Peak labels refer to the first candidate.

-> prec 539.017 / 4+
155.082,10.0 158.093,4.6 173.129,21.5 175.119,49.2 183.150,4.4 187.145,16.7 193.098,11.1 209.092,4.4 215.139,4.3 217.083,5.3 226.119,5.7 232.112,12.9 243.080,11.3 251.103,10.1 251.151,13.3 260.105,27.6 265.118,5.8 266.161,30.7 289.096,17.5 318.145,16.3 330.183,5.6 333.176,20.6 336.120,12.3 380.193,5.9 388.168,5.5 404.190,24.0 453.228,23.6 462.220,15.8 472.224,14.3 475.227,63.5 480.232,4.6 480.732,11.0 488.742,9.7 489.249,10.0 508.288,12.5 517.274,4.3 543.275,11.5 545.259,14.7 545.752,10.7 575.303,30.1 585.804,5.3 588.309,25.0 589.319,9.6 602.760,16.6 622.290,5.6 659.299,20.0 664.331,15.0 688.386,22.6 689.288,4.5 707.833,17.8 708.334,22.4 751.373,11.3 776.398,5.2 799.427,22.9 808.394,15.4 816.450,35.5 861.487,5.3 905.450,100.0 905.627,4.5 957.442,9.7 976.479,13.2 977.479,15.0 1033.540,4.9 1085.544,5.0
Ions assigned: y1 +R at 175.12; y3 +ND at 404.19; y4 +A at 475.23; y5 +L at 588.31; y6 +Y at 751.37; y7 +G at 808.39; y8 +P at 905.45; y8 2+ at 453.23; y9 +K at 1033.54; y9 2+ at 517.27; y10 2+ +H at 585.80; b3 +YGD at 336.12; y1-NH3 at 158.09; b11-H2O 2+ at 664.33; a2 at 193.10; internal-PGY at 318.15; internal-EIH at 380.19; internal-KEIH at 508.29
Match: YGDYNKEIHKPGYLANDR [0.99]
Explained intensity: 40%
Backbone bonds with an ion: 10 of 17
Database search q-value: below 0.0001
Species: Mus musculus

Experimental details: Organism: Mus musculus. Conditions of this sample: strain: GAN-KP gastric cancer cells; material: extracellular vesicles from conditioned medium. The digestion used trypsin. These spectra were measured on Q Exactive.